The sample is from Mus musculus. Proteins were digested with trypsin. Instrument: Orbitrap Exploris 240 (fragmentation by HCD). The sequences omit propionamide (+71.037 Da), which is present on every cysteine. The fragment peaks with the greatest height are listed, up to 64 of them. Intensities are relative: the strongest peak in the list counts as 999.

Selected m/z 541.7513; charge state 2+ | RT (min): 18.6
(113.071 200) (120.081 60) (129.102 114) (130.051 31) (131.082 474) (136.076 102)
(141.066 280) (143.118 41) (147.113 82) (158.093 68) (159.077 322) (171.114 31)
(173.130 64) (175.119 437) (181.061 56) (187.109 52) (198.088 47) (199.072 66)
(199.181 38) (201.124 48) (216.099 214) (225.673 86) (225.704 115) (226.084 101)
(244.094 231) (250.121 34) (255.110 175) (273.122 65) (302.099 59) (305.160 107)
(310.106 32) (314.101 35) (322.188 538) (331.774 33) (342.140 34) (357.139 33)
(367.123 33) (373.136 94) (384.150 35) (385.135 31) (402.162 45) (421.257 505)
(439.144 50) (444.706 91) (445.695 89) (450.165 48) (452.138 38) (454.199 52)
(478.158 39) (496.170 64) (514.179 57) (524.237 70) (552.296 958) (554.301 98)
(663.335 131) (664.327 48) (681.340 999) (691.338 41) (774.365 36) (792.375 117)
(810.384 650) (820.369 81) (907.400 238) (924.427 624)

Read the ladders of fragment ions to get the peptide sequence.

In neutral form, the 2+ precursor at m/z 541.7513 has a mass of 1081.488 Da.

y ladder (C-terminus first), start = water + proton (19.018):
y1 175.119: +156.101 = R
y2 322.188: +147.069 = F
y3 421.257: +99.069 = V
y4 552.296: +131.039 = M
y5 681.340: +129.044 = E
y6 810.384: +129.044 = E
y7 924.427: +114.043 = N
Intact peptide (MH+) less the final y ion: 158.07 = a gap (could be A + S, or G + T, in either order)

b series read N-terminus first; origin at a proton (1.007):
b2 159.077: +158.070 = a gap (could be A + S, or G + T, in either order)
b3 273.122: +114.045 = N
b4 402.162: +129.040 = E

Combined: <158.070>NEEMVFR. These steps give only the mass of each gap.

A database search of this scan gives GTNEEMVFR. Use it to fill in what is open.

158.070 Da is GT, whose residues add up to 158.069.
Peptide mass: 1081.486 Da (calculated).

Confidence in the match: 99%
Fragment annotation: {"681.34": "y5+", "552.30": "y4+", "810.38": "y6+", "924.43": "y7+", "322.19": "y2+", "421.26": "y3+", "131.08": "a2+", "175.12": "y1+", "159.08": "b2+", "141.07": "b2-H2O+", "907.40": "y7-NH3+", "244.09": "int. NE", "216.10": "int. TN", "255.11": "b3-H2O+", "663.34": "y5-H2O+", "792.38": "y6-H2O+", "305.16": "y2-NH3+", "226.08": "int. NE-H2O", "373.14": "int. NEE", "158.09": "y1-NH3+", "273.12": "b3+", "120.08": "imm F", "514.18": "b5-NH3+", "454.20": "y7-NH3++", "198.09": "int. TN-H2O", "402.16": "b4+", "384.15": "b4-H2O+", "385.14": "b4-NH3+"}